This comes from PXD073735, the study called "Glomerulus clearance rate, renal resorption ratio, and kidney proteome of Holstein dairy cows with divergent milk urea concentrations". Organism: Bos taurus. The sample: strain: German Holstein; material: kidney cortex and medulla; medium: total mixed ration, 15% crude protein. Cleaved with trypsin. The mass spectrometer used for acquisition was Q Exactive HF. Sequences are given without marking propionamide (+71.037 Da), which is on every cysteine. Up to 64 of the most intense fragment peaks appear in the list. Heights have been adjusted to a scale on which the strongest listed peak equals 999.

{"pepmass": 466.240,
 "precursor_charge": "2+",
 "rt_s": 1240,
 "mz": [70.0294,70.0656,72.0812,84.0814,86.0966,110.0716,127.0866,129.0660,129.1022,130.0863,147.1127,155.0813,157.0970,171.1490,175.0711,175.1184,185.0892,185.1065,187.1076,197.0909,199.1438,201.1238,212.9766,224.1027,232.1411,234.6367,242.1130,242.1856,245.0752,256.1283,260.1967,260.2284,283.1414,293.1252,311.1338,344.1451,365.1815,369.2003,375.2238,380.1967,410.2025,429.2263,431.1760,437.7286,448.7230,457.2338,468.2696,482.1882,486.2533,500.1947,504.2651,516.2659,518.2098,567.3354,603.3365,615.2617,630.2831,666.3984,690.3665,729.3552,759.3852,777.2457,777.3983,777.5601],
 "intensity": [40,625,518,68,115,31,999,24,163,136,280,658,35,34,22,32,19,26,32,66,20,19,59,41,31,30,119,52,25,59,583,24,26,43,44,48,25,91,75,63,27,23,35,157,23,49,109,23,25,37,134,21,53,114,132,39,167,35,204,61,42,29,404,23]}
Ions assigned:
147.11,y1
260.20,y2
375.22,y3
504.27,y4
603.34,y5
690.37,y6
777.40,y7
437.73,y8^2+
155.08,b2
242.11,b3
129.10,y1-H2O
130.09,y1-NH3
242.19,y2-H2O
486.25,y4-H2O
759.39,y7-H2O
380.20,y7-H2O^2+
224.10,b3-H2O
311.13,b4-H2O
410.20,b5-H2O
127.09,a2
457.23,parent-H2O^2+
175.07,SS internal
187.11,SV internal
245.08,ED internal
344.15,VED internal
431.18,SVED internal
615.26,PSSVED internal
70.07,Imm-P
72.08,Imm-V
84.08,Imm-K-NH3
86.10,Imm-L/I
Sequence: GPSSVEDIK (0.99)
Mods: none; Share of listed intensity explained: 80%; Precursor neutral mass: 930.465 Da; Residues whose order the peaks leave open: none
Looks chimeric with: RASAEDVVVVHGR, 3+, precursor 465.59. Ions: y1 175.12, y2 232.14, y3 369.20, y4 468.27, y5 567.34, b6 630.28, b7 729.36